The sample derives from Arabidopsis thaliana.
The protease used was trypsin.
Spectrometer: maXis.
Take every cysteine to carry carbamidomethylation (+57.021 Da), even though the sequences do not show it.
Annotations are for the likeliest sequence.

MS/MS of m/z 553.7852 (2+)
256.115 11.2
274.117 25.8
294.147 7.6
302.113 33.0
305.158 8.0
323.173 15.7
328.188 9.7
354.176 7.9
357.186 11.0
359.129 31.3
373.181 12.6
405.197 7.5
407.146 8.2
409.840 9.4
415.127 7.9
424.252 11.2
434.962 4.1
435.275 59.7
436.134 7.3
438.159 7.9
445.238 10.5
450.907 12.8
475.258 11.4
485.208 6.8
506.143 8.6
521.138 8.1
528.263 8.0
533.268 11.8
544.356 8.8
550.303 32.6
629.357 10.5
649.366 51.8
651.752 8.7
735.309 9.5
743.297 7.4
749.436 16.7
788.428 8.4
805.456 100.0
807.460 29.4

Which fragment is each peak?
435.275 [y3] | 550.303 [y4] | 649.366 [y5] | 805.456 [y7] | 302.113 [b2] | 359.129 [b3] | 305.158 [y2-NH3] | 533.268 [y4-NH3] | 788.428 [y7-NH3] | 274.117 [a2] | 328.188 [int(VDL)] | 475.258 [int(VDLF)]

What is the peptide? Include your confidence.
DWGVVDLFR 0.99

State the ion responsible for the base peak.
The annotation at m/z 805.456 is y7, which stands for the last 7 residues (GVVDLFR), charge 1+.

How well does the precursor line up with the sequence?
That is an error of +0.2 ppm, since the calculated m/z is 553.7851.

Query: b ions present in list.
b2 and b3.